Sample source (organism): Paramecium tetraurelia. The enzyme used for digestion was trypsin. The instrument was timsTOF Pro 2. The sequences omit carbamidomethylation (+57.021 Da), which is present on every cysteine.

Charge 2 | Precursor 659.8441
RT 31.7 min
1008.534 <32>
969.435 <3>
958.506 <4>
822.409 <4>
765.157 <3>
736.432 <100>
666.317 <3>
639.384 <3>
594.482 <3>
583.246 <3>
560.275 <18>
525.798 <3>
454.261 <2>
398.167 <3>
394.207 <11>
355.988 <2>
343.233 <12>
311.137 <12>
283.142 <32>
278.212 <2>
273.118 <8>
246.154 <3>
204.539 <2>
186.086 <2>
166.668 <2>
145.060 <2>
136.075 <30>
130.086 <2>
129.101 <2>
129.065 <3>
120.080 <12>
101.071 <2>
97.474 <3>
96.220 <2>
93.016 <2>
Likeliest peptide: YFSGQPPAQPVK
Posterior probability: 0.90
Mods: none; Formula: C62H91N15O17; Calculated mass: 1317.6717 Da; Precursor error: +1.4 ppm; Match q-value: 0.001; Precursor neutral mass: 1317.674 Da; Order not shown by the fragments: Y1-F2, G4-Q5, P7-Q9, P10-K12
Fragment assignments:
101.071,Q immonium
120.080,F immonium
129.101,y1-H2O
130.086,y1-NH3
136.075,Y immonium
145.060,int(SG)
186.086,int(GQ)
273.118,int(SGQ)
283.142,a2
311.137,b2
343.233,y3
394.207,int(QPPA)
398.167,b3
454.261,y4-NH3
583.246,b5
639.384,y6
736.432,y7
1008.534,y10